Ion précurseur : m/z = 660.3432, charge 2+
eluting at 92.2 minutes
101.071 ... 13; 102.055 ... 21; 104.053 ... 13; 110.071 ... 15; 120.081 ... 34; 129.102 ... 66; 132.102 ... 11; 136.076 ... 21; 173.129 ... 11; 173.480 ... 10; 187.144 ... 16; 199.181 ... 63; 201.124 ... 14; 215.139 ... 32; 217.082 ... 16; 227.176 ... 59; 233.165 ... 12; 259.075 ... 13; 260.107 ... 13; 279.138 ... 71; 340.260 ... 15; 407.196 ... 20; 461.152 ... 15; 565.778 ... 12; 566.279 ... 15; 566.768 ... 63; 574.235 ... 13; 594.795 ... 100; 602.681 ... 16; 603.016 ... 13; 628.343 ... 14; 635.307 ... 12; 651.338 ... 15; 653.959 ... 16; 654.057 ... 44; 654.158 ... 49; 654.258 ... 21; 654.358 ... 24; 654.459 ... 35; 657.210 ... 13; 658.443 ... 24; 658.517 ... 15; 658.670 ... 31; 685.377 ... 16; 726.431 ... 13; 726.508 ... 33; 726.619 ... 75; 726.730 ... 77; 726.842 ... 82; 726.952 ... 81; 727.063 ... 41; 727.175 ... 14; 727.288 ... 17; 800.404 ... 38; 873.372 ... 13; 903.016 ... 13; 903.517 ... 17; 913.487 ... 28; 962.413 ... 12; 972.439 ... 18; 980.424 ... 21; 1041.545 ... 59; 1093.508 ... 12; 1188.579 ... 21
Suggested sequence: ILLSEEDLQM[Oxidation]L
P(correct): 99%
Elemental formula: C57H98N12O21S; Error: +2.1 ppm; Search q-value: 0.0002; From protein: DNA fragmentation factor subunit alpha (DFFA, O00273); Position in protein: 139-149; Species: Homo sapiens; Precursor neutral mass: 1318.672 Da
Assigned peaks: 101.071 = Imm-Q, 102.055 = Imm-E, 104.053 = Imm-M, 132.102 = y(1), 199.181 = a(2), 215.139 = y(2)-CH4SO, 227.176 = b(2), 279.138 = y(2), 340.260 = b(3), 407.196 = y(3), 461.152 = SEED internal, 628.343 = precursor-CH4SO(2+), 635.307 = y(5), 651.338 = precursor-H2O(2+), 685.377 = b(6), 800.404 = b(7), 913.487 = b(8), 962.413 = y(8)-H2O, 980.424 = y(8), 1041.545 = b(9), 1093.508 = y(9), 1188.579 = b(10)

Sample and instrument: The specimen is from Homo sapiens. The sample: run type: fraction series; strain: SK-N-MC expressing HLA-A*02:01; material: cells; health: Ewing sarcoma; treatment: interferon gamma; dose: 100 IU/mL; time: 24 h; extract: HLA class I peptides (bb7.2 immunoprecipitation); fraction: 4. Digestion protocol: none (no protease). Note that the data were acquired on Orbitrap Fusion with HCD fragmentation.